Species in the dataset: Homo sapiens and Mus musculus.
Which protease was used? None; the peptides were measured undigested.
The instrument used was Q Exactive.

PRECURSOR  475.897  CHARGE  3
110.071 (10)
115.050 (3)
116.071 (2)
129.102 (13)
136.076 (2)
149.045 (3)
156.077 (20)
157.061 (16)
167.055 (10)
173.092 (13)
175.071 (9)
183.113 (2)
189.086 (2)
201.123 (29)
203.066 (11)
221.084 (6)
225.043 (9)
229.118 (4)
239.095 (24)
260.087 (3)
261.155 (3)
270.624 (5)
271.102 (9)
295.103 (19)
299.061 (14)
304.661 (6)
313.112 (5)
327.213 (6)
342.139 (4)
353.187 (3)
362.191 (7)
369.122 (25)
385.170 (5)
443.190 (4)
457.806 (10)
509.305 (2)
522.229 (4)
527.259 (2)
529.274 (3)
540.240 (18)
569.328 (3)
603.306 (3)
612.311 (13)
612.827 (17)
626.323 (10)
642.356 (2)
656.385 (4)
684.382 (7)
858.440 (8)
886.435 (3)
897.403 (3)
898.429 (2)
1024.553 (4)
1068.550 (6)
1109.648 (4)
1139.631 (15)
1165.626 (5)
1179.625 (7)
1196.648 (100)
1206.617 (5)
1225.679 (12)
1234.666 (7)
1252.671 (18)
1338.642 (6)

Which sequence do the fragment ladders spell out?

Precursor: m/z 475.897; charge: 3+; neutral mass: 1424.669 Da.

y series, C-terminal residue first, counted from water plus a proton (19.018):
y1 156.077: +137.059 = H
y2 271.102: +115.025 = D
y3 342.139: +71.037 = A
y4 443.190: +101.051 = T
y5 540.240: +97.050 = P
y ion 897.403: +357.163 = an unresolved gap
y ion 1338.642: +441.239 = an unresolved gap
From the final y ion to the full peptide (MH+): 87.03 = S

The b series goes from the N-terminus, and its starting value is a proton (1.007):
b2 203.066: +202.059 = a gap that may be A + M, or D + S (this step gives no order)
b3 260.087: +57.021 = G
b5 529.274: +269.187 = a gap that may be L/I + R (this step gives no order)
b6 626.323: +97.049 = P
b8 886.435: +260.112 = a gap that may be L/I + M(+15.99), or P + Y (this step gives no order)

Between the cleavages of b 203.066 and y 1338.642, by the precursor mass: 115.02 = D

From these steps alone: SDG[269.187 Da]P[260.112 Da]PTADH.

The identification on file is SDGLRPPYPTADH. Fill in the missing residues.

LR weighs 269.185, for the gap of 269.187.
PY weighs 260.116, for the gap of 260.112.
Its calculated mass is 1424.668 Da, and the precursor gives 1424.669.

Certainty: almost certain
Peak assignments: 156.077 -> y1; 540.240 -> y5; 612.311 -> y11(2+); 203.066 -> b2; 626.323 -> b6; 110.071 -> Imm-H; 175.071 -> a2; 271.102 -> y2; 858.440 -> a8; 362.191 -> b7(2+); 1338.642 -> y12; 304.661 -> b6-H2O(2+); 327.213 -> internal GLR; 270.624 -> y5(2+); 385.170 -> internal PTAD; 443.190 -> y4; 522.229 -> y5-H2O; 342.139 -> y3; 886.435 -> b8; 603.306 -> y11-H2O(2+); 897.403 -> y8; 353.187 -> b7-H2O(2+); 529.274 -> b5; 260.087 -> b3; 527.259 -> y9(2+); 136.076 -> Imm-Y